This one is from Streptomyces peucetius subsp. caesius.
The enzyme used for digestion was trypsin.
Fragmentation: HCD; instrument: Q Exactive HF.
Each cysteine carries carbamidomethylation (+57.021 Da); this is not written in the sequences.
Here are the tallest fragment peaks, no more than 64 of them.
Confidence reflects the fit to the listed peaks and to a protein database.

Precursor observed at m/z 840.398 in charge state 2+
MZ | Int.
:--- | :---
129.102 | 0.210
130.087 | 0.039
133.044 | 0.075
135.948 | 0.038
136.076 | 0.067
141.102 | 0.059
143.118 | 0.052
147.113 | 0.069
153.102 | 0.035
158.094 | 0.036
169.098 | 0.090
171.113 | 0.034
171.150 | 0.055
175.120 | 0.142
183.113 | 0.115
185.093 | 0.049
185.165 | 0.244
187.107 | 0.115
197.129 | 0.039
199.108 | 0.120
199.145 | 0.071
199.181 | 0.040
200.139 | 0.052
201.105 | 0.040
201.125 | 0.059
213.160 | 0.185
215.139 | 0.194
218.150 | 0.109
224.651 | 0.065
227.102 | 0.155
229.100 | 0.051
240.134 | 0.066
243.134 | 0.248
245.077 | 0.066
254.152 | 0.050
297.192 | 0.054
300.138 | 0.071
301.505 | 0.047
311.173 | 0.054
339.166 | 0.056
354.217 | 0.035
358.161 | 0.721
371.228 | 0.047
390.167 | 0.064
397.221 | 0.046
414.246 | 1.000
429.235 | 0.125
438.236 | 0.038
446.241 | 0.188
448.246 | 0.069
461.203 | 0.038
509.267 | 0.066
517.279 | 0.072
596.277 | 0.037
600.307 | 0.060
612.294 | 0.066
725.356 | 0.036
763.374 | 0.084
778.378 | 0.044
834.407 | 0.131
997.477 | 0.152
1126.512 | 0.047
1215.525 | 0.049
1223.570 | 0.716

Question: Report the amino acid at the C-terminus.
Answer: Arginine, symbol R.

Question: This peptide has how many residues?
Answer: Its length is 15 residues.

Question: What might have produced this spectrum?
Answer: IEDVPEYAYADPAAR
Certainty: 99%

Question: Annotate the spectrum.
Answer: 175.12 [y1] | 414.25 [y4] | 600.31 [y6] | 763.37 [y7] | 834.41 [y8] | 997.48 [y9] | 1126.51 [y10] | 1223.57 [y11] | 612.29 [y11++] | 243.13 [b2] | 358.16 [b3] | 158.09 [y1-NH3] | 397.22 [y4-NH3] | 215.14 [a2] | 141.10 [int PA-CO] | 169.10 [int PA] | 197.13 [int VP] | 199.11 [int PE-CO] | 227.10 [int PE] | 240.13 [int PAA] | 245.08 [int ED] | 390.17 [int PEY] | 461.20 [int PEYA] | 136.08 [imm Y]

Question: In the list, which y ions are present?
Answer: y1, y4, y6, y7, y8, y9, y10 and y11.

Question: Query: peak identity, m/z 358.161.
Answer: The ion b3 accounts for m/z 358.161: the first 3 residues (IED), charge 1+.